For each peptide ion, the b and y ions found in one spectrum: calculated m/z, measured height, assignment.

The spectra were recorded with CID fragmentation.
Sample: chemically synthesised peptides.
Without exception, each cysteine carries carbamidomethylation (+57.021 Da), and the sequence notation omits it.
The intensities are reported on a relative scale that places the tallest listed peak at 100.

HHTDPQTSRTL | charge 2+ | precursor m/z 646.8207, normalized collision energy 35
233.150 1 y2
275.125 29 b2
376.173 2 b3
459.238 5 y8 2+
476.283 2 y4
491.200 48 b4
577.330 1 y5
578.291 76 y10 2+
802.442 100 y7
904.391 3 b8
917.469 12 y8
1018.516 39 y9
1155.575 8 y10

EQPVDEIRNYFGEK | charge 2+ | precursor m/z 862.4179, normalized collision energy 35
258.108 2 b2
276.155 1 y2
333.177 4 y3
355.161 1 b3
454.230 1 b4
457.230 1 y7 2+
480.245 5 y4
484.246 1 b8 2+
513.772 1 y8 2+
541.267 1 b9 2+
569.257 2 b5
578.293 13 y9 2+
622.799 1 b10 2+
635.807 3 y10 2+
643.309 3 y5
685.341 1 y11 2+
696.333 1 b11 2+
698.299 2 b6
724.844 9 b12 2+
733.867 100 y12 2+
757.352 5 y6
789.365 20 b13 2+
797.897 17 y13 2+
811.383 1 b7
913.453 7 y7
967.484 3 b8
1026.537 8 y8
1081.527 2 b9
1155.579 13 y9
1244.591 4 b10
1270.606 7 y10
1369.675 2 y11
1391.659 6 b11
1448.680 4 b12
1466.727 18 y12
1577.723 5 b13
1594.786 1 y13

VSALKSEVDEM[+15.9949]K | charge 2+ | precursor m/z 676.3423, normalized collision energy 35
258.145 9 b3
294.148 15 y2
358.203 1 b7 2+
371.229 22 b4
383.668 1 y6 2+
423.191 19 y3
491.232 8 y8 2+
499.324 9 b5
529.772 3 b10 2+
538.218 17 y4
547.774 10 y9 2+
583.292 27 y10 2+
586.356 11 b6
603.290 2 b11 2+
626.808 31 y11 2+
637.286 22 y5
715.398 13 b7
766.329 14 y6
814.467 15 b8
853.361 100 y7
929.494 54 b9
981.456 45 y8
1058.536 25 b10
1094.540 6 y9
1165.577 3 y10
1205.572 9 b11
1252.609 1 y11

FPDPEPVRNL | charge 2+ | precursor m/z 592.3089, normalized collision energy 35
245.128 7 b2
246.145 1 y2
299.687 1 y5 2+
360.155 42 b3
364.208 1 y6 2+
402.246 8 y3
412.735 25 y7 2+
457.208 1 b4
469.740 3 b8 2+
470.248 13 y8 2+
501.314 1 y4
518.775 37 y9 2+
526.762 6 b9 2+
586.251 4 b5
598.367 42 y5
683.304 1 b6
727.410 5 y6
782.372 3 b7
824.462 100 y7
938.473 2 b8
939.489 22 y8
1036.542 2 y9
1052.516 1 b9